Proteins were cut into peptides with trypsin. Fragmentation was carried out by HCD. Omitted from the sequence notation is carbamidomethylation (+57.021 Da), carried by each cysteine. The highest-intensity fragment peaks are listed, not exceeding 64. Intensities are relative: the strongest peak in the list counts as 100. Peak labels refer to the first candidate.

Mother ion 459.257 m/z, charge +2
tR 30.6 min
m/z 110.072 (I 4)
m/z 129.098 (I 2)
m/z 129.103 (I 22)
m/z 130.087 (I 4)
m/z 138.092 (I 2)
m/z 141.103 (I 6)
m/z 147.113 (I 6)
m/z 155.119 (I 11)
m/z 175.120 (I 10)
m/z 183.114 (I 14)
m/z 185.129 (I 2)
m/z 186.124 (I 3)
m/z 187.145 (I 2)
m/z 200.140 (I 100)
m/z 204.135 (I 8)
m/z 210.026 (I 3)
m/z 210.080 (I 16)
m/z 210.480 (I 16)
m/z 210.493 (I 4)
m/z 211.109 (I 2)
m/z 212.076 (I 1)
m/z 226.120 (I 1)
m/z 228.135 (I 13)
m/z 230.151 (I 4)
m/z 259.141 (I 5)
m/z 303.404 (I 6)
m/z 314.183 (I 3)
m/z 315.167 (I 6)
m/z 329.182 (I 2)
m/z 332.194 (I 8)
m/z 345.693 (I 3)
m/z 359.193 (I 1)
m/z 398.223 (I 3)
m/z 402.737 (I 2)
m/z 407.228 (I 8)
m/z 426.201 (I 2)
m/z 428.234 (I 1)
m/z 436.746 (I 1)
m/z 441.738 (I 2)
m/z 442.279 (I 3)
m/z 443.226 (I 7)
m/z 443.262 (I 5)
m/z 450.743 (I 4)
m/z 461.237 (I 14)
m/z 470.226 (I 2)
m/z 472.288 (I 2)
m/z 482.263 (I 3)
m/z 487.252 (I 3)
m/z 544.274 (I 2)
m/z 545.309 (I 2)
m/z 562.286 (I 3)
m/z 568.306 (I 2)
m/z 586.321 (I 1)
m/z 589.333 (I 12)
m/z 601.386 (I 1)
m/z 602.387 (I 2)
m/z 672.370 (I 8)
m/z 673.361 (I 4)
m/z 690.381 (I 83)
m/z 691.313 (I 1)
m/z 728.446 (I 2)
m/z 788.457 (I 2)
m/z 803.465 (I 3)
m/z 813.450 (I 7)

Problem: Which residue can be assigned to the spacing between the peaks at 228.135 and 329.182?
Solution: The gap equals 101.047 and corresponds to threonine (T), which has a residue mass of 101.048.

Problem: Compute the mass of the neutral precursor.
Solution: That works out to 916.499 Da: (m/z − 1.00728) × 2.

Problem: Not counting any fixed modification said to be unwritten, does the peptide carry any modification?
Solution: No, none to report.

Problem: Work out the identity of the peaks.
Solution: {"a2": 200.140, "y6": 690.381, "y1-H2O": 129.103, "y4": 461.237, "b2": 228.135, "y5": 589.333, "y3": 332.194, "y6-H2O": 672.370, "y2": 204.135, "y4-H2O": 443.226, "y1": 147.113, "y3-NH3": 315.167, "int(TK)": 230.151, "precursor-NH3^2": 450.743, "y1-NH3": 130.087, "y3-H2O": 314.183, "int(TKEQ)": 487.252, "y7": 803.465, "y2-H2O": 186.124, "y6^2": 345.693, "b2-NH3": 211.109, "b5-H2O": 568.306, "b3": 329.182, "int(TKE)": 359.193, "b5": 586.321}

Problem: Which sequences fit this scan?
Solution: NITKEQGK
Certainty: 99%

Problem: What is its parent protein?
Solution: Probable methylmalonate-semialdehyde/malonate-semialdehyde dehydrogenase [acylating], mitochondrial (CG17896, Q7KW39), residues 108 to 115; it is shared, with other genes numbering 1.

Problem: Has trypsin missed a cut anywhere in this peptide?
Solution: The number of missed sites is 1: after K4.

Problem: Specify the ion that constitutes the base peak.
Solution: m/z 200.140 is identified as a2, representing the first 2 residues (NI), charge 1+, minus CO.